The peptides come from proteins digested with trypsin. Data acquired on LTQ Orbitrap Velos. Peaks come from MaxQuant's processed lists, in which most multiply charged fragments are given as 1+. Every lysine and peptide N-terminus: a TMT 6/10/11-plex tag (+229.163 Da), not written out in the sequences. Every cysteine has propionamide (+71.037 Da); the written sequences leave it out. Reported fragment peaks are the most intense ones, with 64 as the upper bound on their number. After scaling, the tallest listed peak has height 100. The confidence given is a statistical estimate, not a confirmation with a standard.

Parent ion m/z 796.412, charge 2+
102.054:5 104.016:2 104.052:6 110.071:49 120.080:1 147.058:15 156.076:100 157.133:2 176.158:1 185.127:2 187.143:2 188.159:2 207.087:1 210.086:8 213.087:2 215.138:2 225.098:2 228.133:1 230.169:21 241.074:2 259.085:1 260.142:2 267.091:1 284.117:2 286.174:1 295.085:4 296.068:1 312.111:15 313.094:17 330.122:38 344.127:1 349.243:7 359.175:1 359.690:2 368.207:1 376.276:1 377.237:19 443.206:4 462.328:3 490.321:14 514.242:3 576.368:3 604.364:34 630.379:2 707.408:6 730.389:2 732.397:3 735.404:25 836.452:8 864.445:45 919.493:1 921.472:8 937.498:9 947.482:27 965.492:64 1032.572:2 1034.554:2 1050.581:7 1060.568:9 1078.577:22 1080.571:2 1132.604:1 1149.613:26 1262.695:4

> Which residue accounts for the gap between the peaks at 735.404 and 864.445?
They sit 129.041 apart, and that matches glutamate (E) (residue mass 129.043).

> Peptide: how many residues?
11 residues.

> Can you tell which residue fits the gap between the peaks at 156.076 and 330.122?
Observed difference: 174.046. Matching residue: cysteine (C) with propionamide. Residue mass: 174.046.

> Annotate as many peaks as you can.
156.076 [y1 +H], 330.122 [y2 +C], 443.206 [y3 +L], 514.242 [y4 +A], 377.237 [b1 +F], 490.321 [b2 +L], 604.364 [b3 +N], 735.404 [b4 +M], 864.445 [b5 +E], 965.492 [b6 +T], 1078.577 [b7 +I], 1149.613 [b8 +A], 1262.695 [b9 +L], 312.111 [y2-H2O], 947.482 [b6-H2O], 1060.568 [b7-H2O], 349.243 [a1], 462.328 [a2], 576.368 [a3], 707.408 [a4], 836.452 [a5], 937.498 [a6], 1050.581 [a7], 157.133 [IA-CO internal], 185.127 [IA internal], 187.143 [TI-CO internal], 215.138 [TI internal], 228.133 [LN internal], 286.174 [TIA internal], 359.175 [LNM internal], 102.054 [E immonium], 104.052 [M immonium], 110.071 [H immonium], 120.080 [F immonium], 230.169 [intact tag]

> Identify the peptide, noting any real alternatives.
FLNMETIALCH
Conf.: very strong

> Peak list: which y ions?
y1, y2, y3 and y4.